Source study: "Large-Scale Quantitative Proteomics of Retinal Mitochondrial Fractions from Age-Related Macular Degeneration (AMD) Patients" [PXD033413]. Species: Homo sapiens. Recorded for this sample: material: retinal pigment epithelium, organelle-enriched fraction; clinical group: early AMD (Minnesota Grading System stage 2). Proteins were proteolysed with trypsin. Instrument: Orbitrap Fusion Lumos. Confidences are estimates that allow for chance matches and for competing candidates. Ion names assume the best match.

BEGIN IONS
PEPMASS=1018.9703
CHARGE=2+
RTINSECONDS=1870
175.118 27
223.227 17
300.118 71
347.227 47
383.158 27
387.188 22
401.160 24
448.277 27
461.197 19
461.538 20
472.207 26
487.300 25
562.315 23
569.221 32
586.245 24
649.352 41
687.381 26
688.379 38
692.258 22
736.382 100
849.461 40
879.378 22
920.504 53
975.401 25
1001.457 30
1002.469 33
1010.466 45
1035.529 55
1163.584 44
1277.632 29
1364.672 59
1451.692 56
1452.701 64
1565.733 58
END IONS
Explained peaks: 736.38 = y7 | 300.12 = b3 | 1452.70 = y14 iso1 | 1364.67 = y13 | 1565.73 = y15 | 1451.69 = y14 | 1035.53 = y10 | 920.50 = y9 | 347.23 = y3 | 1010.47 = precursor-17^2 | 1163.58 = y11 | 649.35 = y6 | 849.46 = y8 | 569.22 = b6-17 | 1277.63 = y12 | 448.28 = y4 | 383.16 = b4-18 | 472.21 = b5 | 401.16 = b4 | 586.25 = b6 | 562.32 = y5 | 387.19 = internal-DALS
Leading candidate: PSDTANSSNQDALSSNTSLK
Confidence: 0.98
Modifications: none | Molecular formula: C80H133N25O37 | Calculated monoisotopic mass: 2035.9294 Da | Error: -1.7 ppm | Bond coverage: 15 of 19 | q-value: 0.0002 | Protein: ER membrane protein complex subunit 5 (MMGT1, Q8N4V1) | Position in protein: 103-122 | Taxon: Homo sapiens | Residues the ladder does not order: P1-D3, S18-K20